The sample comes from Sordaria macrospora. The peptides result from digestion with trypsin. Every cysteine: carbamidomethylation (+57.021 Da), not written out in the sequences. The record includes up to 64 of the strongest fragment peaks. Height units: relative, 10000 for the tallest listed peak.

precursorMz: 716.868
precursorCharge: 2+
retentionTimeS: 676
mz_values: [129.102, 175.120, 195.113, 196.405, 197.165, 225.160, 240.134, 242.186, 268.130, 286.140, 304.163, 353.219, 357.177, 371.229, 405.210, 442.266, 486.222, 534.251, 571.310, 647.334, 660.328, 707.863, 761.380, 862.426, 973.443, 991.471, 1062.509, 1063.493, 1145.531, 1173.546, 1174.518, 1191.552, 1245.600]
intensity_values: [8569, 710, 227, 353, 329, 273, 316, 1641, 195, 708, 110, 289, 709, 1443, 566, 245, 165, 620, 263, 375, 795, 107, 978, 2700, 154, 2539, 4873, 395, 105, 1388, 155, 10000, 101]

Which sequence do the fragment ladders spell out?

Charge 2+ and m/z 716.868 put the neutral mass of the precursor at 1431.721 Da.

The y ions, taken from the C-terminus, build up from water plus a proton (19.018):
y1 175.120: +156.102 = R
y2 304.163: +129.043 = E
y3 405.210: +101.047 = T
y4 534.251: +129.041 = E
y5 647.334: +113.083 = L/I
y6 761.380: +114.046 = N
y7 862.426: +101.046 = T
y8 991.471: +129.045 = E
y9 1062.509: +71.038 = A
y10 1191.552: +129.043 = E
Interval from the last y ion to the full peptide (MH+): 241.18 = a gap (could be K + L/I, in either order)

With a proton (1.007) as the starting point, the b ladder from the N-terminus reads:
b2 242.186: +241.179 = a gap (could be K + L/I, in either order)
b3 371.229: +129.043 = E
b4 442.266: +71.037 = A
b5 571.310: +129.044 = E

These steps get as far as (241.179 Da)EAETNLETER, leaving the gaps open. Mass does not tell L from I, so L stands for either.

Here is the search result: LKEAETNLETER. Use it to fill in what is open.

241.179: LK, 241.179 by calculation
The peptide's calculated mass is 1431.721 Da.

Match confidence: high, 99%
Labelled peaks: y1 (175.12) | y2 (304.16) | y3 (405.21) | y4 (534.25) | y5 (647.33) | y6 (761.38) | y7 (862.43) | y8 (991.47) | y9 (1062.51) | y10 (1191.55) | y11 2+ (660.33) | b2 (242.19) | b3 (371.23) | b4 (442.27) | b5 (571.31) | y10-H2O (1173.55) | y10-NH3 (1174.52) | b2-NH3 (225.16) | b3-H2O (353.22) | p-H2O 2+ (707.86) | NLE internal (357.18)